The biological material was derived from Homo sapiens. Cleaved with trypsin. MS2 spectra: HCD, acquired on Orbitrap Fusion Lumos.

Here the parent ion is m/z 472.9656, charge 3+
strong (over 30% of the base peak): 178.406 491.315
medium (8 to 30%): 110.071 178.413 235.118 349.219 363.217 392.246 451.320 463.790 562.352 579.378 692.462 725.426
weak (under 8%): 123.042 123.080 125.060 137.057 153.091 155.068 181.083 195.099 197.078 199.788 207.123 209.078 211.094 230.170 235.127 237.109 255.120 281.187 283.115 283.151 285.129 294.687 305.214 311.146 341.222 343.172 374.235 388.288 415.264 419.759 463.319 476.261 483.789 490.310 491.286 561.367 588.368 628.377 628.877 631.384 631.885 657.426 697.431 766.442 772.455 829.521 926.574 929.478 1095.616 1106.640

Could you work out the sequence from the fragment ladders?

Neutral mass 1415.875 Da (precursor m/z 472.9656, 3+).

y ladder, starting at 19.018 for water plus a proton, read from the C-terminus:
y1 451.320: +432.302 = K(+304.21)
y2 579.378: +128.058 = Q
y3 692.462: +113.084 = L/I
y4 829.521: +137.059 = H
y5 926.574: +97.053 = P
From the last y ion to the intact peptide (MH+): 490.31 = possibly S + V, after taking off the terminal +304.21

b ions read from the N-terminal end; the starting point is a proton (1.007):
b1 392.246: +391.239 = S with the terminal +304.21
b2 491.315: +99.069 = V
b3 588.368: +97.053 = P
b4 725.426: +137.058 = H
Delta mass, final b ion to full peptide (MH+ minus water): 673.45 = residues not identified by this step

(tmtpro)-SVPHLQK(tmtpro), calculated mass 1415.875 Da, is the peptide that was matched. The mass differences alone cannot distinguish L from I.

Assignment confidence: very high
Fragment ions:
491.315	b2
579.378	y2
363.217	b4^2
692.462	y3
451.320	y1
392.246	b1
235.118	internal-PH
110.071	immonium H
725.426	b4
463.790	y5^2
562.352	y2-17
207.123	internal-PH-28
588.368	b3
415.264	y4^2
829.521	y4
463.319	a2
419.759	b5^2
305.214	tag ion
561.367	y2-18
926.574	y5
697.431	a4
476.261	internal-PHLQ
483.789	b6^2